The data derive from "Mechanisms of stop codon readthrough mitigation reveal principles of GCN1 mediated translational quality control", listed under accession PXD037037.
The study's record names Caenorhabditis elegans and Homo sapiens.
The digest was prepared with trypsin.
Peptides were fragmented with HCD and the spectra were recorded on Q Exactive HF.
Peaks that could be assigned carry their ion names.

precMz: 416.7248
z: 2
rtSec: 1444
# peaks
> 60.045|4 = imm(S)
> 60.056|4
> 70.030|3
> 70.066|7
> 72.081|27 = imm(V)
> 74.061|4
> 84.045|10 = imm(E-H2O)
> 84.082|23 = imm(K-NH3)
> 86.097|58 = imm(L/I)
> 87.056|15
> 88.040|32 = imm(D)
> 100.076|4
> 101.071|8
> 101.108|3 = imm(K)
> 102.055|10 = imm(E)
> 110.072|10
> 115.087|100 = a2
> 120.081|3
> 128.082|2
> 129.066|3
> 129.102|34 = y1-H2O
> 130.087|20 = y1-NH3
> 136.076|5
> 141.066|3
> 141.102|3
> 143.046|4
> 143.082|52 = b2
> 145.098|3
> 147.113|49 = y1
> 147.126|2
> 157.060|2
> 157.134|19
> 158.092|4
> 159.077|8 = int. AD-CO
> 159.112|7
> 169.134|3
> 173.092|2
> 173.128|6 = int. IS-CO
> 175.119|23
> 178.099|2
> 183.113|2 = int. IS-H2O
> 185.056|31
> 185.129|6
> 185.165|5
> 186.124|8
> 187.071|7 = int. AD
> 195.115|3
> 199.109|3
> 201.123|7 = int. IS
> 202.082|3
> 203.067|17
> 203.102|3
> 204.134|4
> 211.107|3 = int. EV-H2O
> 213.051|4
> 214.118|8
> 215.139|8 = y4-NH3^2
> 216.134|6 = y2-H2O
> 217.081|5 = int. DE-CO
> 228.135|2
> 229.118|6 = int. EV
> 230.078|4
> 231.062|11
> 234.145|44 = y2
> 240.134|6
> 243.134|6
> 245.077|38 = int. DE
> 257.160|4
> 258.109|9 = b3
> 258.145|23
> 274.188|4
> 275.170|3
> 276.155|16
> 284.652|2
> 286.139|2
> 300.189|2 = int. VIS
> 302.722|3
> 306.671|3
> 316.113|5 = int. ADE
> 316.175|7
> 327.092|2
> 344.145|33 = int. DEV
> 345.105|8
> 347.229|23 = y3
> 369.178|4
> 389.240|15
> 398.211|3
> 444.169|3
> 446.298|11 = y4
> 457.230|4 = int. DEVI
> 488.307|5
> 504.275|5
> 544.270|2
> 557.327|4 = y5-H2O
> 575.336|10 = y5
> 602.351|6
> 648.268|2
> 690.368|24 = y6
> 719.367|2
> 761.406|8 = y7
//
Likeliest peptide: AADEVISK 99%
PTMs: none | Elemental formula: C35H61N9O14 | Theoretical neutral mass: 831.4338 Da | Precursor mass error: +1.5 ppm | Intensity explained: 64% | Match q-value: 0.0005 | Source protein: VWFA domain-containing protein (CELE_T19D12.4, O76836) | Neutral mass: 831.435 Da